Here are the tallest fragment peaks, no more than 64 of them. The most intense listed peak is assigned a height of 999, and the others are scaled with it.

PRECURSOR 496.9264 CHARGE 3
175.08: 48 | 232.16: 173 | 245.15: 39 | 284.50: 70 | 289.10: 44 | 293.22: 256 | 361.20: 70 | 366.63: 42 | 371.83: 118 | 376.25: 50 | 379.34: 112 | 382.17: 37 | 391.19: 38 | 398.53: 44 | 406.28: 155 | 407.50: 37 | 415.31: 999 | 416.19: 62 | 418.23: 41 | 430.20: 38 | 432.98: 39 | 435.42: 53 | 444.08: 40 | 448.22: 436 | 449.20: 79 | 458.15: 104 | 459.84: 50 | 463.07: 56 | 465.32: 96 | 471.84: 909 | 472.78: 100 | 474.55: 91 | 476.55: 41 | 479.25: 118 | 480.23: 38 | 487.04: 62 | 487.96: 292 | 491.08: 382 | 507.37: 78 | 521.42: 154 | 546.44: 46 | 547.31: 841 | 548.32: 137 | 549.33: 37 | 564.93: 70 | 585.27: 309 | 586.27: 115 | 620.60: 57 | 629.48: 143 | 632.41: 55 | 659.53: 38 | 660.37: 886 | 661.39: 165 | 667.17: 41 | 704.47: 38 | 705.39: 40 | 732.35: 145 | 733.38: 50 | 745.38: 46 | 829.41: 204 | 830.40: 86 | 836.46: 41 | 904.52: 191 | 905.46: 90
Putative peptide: (+229.16)-TSEIPFHSEGR (0.99)
Modified residues: a TMT 6/10/11-plex tag on the N-terminus | Monoisotopic mass: 1487.7571 Da | Cleavages seen: 9 of 10 | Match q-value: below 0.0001 | Organism: Homo sapiens | Observed mass: 1487.757 Da
Peak annotations: 175.08 y1, 232.16 y2, 361.20 y3, 448.22 y4, 585.27 y5, 293.22 y5++, 732.35 y6, 366.63 y6++, 829.41 y7, 415.31 y7++, 471.84 y8++, 418.23 b2, 547.31 b3, 660.37 b4, 379.34 b5++, 904.52 b6, 521.42 b7++, 564.93 b8++, 629.48 b9++, 430.20 y4-H2O, 406.28 y7-H2O++, 632.41 a4, 491.08 prec-H2O+++, 449.20 y4 isotope, 548.32 b3 isotope, 586.27 y5 isotope, 661.39 b4 isotope, 733.38 y6 isotope, 830.40 y7 isotope, 905.46 b6 isotope

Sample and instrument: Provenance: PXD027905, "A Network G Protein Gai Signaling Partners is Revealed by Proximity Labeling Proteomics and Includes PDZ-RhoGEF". organism=Homo sapiens. Peptides were produced with trypsin as the protease. The instrument in this experiment was Orbitrap Fusion; ions were fragmented by CID. Fragment masses are of low resolution, good to about 0.5 m/z.